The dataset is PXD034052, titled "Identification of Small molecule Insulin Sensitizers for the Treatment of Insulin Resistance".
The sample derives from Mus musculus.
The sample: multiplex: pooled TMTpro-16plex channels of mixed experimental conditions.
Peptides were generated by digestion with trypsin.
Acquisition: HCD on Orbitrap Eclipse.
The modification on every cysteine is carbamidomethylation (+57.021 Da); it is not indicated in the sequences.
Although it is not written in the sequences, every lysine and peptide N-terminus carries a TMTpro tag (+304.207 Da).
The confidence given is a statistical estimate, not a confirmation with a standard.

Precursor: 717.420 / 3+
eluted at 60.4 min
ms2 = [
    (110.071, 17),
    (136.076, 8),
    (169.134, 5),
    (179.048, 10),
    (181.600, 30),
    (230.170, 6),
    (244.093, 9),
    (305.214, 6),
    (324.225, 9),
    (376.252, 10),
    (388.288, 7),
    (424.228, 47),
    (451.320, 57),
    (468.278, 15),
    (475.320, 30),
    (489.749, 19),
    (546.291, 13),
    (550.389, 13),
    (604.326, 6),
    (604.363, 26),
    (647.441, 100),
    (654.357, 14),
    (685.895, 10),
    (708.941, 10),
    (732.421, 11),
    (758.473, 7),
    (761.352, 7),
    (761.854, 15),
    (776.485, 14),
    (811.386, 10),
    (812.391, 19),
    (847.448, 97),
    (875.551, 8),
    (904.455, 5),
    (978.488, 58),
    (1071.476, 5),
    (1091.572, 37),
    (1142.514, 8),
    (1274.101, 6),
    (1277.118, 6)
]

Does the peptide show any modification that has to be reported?
No, there is none to report.

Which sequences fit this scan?
  AVEQDMLIAVEPVK [near certain, 99%]

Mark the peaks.
mz,ion
244.093,QD internal
305.214,intact tag
324.225,y3(2+)
376.252,b1
451.320,y1
475.320,b2
550.389,y2
604.363,b3
647.441,y3
732.421,b4
758.473,y4-18
776.485,y4
847.448,b5
875.551,y5
978.488,b6
1091.572,b7

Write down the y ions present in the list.
y1, y2, y3, y4 and y5.

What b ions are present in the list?
b1, b2, b3, b4, b5, b6 and b7.

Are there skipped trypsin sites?
No.